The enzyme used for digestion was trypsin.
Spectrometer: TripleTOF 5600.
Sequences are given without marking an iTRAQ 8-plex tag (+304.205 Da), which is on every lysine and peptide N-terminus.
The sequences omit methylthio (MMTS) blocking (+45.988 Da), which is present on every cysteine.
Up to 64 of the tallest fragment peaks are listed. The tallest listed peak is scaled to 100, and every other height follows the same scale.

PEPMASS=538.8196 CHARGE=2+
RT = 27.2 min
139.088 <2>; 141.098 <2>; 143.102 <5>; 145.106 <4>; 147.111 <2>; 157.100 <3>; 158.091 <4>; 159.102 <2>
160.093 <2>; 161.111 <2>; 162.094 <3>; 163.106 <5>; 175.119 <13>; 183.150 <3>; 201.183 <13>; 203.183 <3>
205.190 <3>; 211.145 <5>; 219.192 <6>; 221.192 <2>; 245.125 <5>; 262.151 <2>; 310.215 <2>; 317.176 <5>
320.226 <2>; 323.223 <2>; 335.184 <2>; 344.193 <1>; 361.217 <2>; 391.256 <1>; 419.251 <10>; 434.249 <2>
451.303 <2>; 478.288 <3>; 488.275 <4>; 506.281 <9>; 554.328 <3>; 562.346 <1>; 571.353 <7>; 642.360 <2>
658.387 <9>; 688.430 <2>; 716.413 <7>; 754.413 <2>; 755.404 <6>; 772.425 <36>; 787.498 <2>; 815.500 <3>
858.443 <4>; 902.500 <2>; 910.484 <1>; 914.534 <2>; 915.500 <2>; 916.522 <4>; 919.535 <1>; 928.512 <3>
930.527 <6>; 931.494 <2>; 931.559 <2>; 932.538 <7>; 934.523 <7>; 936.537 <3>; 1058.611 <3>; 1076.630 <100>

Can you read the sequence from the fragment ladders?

From precursor m/z 538.8196 and charge 2+, the neutral mass comes to 1075.625 Da.

y fragments, read from the C-terminus, starting with one water and one proton (19.018):
y1 175.119: +156.101 = R
y2 262.151: +87.032 = S
y3 361.217: +99.066 = V
y5 571.353: +210.136 = maybe L/I + P; order not shown
y6 658.387: +87.034 = S
Last y -> MH+ (whole peptide): 418.24 = N with the terminal +304.21

We read the b series from the N-terminus, starting from a proton (1.007):
b1 419.251: +418.244 = N with the terminal +304.21
b2 506.281: +87.030 = S
b4 716.413: +210.132 = maybe L/I + P; order not shown
b5 815.500: +99.087 = V
From the end of the b ladder to the whole peptide (MH+, less water): 243.12 = maybe R + S; order not shown

From these steps alone: NS[gap 210.132]VSR.

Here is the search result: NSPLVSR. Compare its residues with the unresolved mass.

Gap 210.132 -> PL (210.137)
Calculated mass 1075.629 Da; observed 1075.625 Da.

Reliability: 99%
Fragment ions: 158.091: y1-NH3, 175.119: y1, 245.125: y2-NH3, 262.151: y2, 344.193: y3-NH3, 361.217: y3, 391.256: a1, 419.251: b1, 478.288: a2, 488.275: b2-H2O, 506.281: b2, 554.328: y5-NH3, 571.353: y5, 658.387: y6, 716.413: b4, 787.498: a5, 815.500: b5, 1076.630: p